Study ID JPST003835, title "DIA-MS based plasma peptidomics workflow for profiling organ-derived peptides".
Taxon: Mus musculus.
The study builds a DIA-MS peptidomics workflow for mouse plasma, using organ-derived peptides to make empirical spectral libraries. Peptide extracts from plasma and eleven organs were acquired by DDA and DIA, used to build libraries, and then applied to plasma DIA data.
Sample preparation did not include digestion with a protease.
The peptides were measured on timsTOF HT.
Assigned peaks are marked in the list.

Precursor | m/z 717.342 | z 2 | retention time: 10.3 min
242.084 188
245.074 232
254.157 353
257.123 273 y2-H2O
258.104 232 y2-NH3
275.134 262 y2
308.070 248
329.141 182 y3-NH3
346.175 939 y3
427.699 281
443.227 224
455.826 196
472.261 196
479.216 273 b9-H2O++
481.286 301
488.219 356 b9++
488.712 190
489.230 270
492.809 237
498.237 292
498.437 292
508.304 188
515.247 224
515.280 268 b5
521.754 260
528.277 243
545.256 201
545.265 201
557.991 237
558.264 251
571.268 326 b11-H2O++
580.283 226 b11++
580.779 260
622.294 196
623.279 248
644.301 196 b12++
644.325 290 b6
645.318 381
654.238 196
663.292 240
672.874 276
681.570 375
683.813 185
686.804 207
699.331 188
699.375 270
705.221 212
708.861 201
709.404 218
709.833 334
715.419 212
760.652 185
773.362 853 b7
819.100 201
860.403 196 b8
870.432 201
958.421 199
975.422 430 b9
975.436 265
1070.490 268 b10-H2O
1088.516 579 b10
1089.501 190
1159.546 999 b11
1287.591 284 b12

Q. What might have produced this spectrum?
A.
1. KVDATEESDLAQQ - 99%

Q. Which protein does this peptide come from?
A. Protein disulfide-isomerase (P4hb, P09103), residues 83 to 95.

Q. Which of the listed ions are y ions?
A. y2 and y3.

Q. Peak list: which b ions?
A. b5, b6, b7, b8, b9, b10, b11 and b12.